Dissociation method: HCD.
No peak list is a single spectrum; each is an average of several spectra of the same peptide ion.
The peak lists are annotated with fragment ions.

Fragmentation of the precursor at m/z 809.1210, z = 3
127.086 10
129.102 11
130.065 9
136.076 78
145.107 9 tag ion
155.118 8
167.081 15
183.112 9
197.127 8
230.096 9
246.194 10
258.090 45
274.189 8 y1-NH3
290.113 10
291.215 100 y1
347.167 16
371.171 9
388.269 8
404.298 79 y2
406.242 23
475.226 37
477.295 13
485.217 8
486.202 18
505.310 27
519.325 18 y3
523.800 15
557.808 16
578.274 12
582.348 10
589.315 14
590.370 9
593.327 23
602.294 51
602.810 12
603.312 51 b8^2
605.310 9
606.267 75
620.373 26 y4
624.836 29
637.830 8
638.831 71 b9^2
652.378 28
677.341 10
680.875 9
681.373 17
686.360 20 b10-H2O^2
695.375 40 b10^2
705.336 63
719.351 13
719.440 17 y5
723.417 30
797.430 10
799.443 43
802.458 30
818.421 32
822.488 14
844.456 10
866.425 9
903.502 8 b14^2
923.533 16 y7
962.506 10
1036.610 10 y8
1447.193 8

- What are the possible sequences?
  [iTRAQ4plex]-QVGNK[iTRAQ4plex]TEC[Carbamidomethyl]ALLGFVTDLK[iTRAQ4plex]
Estimated confidence: near certain, 99%
Other contenders: none

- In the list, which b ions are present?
  b8, b9, b10 and b14.

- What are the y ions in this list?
  y1, y2, y3, y4, y5, y7 and y8.

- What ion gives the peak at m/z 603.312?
  The peak at m/z 603.312 comes from b8^2, that is, the first 8 residues (QVGNKTEC), charge 2+.